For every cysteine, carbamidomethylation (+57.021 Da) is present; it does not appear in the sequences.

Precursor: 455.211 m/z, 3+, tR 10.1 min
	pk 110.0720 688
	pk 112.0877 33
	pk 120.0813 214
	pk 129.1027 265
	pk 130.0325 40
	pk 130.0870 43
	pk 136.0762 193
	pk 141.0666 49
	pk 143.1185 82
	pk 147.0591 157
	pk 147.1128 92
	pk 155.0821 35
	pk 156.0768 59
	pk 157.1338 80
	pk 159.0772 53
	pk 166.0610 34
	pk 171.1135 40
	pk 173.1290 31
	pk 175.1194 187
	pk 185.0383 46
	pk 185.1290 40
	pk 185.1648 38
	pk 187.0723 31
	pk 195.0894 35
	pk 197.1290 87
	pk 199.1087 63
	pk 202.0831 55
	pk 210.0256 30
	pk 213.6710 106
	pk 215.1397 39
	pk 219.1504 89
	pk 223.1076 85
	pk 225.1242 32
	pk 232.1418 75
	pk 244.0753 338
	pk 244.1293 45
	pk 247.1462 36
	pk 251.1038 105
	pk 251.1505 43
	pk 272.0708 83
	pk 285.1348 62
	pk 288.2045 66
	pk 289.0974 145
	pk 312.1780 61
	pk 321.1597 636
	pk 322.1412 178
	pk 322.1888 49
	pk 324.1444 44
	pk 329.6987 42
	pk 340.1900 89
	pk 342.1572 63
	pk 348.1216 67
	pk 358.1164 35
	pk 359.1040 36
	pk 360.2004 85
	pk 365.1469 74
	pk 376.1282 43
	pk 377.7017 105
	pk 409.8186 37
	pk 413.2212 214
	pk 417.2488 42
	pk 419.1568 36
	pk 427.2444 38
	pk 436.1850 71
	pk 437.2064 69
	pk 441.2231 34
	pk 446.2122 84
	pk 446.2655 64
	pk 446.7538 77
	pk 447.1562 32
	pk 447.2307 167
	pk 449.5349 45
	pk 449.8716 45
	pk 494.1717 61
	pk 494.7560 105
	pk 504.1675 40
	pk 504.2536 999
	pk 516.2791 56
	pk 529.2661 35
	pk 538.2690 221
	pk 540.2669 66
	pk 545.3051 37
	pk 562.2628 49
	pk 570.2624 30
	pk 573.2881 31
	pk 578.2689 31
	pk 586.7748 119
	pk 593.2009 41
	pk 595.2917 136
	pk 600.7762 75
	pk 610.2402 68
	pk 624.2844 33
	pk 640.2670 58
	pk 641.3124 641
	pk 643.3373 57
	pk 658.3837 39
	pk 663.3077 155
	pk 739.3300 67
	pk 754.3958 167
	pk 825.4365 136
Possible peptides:
- (carb)-MNSYAIHGSGAGR: 75%
Precursor neutral mass: 1362.611 Da
Peak labels: 110.0720 immonium H | 112.0877 immonium R-NH3 | 136.0762 immonium Y | 147.0591 a1 | 157.1338 int AI-CO | 175.1194 y1 | 185.1290 int AI | 195.0894 int HG | 202.0831 int NS | 223.1076 int SY-CO | 232.1418 y2 | 251.1038 int SY | 251.1505 int IH | 272.0708 b2-NH3 | 289.0974 b2 | 321.1597 y7 2+ | 322.1412 int SYA | 322.1888 int AIH | 358.1164 b3-H2O | 359.1040 b3-NH3 | 360.2004 y4 | 365.1469 int NSY | 376.1282 b3 | 377.7017 y8 2+ | 413.2212 y9 2+ | 436.1850 int NSYA | 447.2307 y5 | 449.5349 precursor-NH3 3+ | 449.8716 precursor-NH3 3+ isotope | 494.7560 y10 2+ | 504.2536 y6 | 529.2661 y11-H2O 2+ | 538.2690 y11 2+ | 586.7748 y12-NH3 2+ | 593.2009 b5-NH3 | 595.2917 y12 2+ | 624.2844 y7-NH3 | 641.3124 y7 | 754.3958 y8 | 825.4365 y9

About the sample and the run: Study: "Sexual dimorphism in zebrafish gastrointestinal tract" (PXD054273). The sample was taken from Danio rerio. Sample conditions: material: gastrointestinal tract. Digestion protease: trypsin. Fragmentation: HCD; instrument: Q Exactive HF.